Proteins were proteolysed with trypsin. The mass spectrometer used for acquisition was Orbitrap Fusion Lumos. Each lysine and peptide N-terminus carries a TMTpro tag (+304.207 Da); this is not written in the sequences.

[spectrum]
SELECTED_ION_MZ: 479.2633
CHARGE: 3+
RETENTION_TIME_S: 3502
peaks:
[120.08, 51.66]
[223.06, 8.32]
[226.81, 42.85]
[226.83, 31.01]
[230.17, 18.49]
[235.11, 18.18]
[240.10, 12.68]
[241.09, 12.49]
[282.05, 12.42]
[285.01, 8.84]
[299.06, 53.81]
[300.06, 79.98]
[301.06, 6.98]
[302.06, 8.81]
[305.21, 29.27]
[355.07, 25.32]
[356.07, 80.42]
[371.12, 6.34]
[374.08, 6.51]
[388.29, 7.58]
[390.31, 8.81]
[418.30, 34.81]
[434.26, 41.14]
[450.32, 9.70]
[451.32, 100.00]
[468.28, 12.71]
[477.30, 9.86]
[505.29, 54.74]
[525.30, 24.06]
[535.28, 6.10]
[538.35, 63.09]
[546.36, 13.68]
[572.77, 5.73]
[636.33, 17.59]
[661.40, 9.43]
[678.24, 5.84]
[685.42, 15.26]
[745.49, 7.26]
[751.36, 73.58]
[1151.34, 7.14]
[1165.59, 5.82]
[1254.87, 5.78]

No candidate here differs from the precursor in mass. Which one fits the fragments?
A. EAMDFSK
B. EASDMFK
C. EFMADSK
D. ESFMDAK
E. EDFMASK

Candidate A, EAMDFSK. Matches among the b and y ions: 7 for A, 3 for B, 3 for C, 2 for D and 3 for E.

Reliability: very strong, 99%
Fragment annotation: 120.08 F immonium, 235.11 internal-FS, 305.21 cleaved tag, 434.26 b1+, 451.32 y1+, 477.30 a2+, 505.29 b2+, 538.35 y2+, 636.33 b3+, 685.42 y3+, 751.36 b4+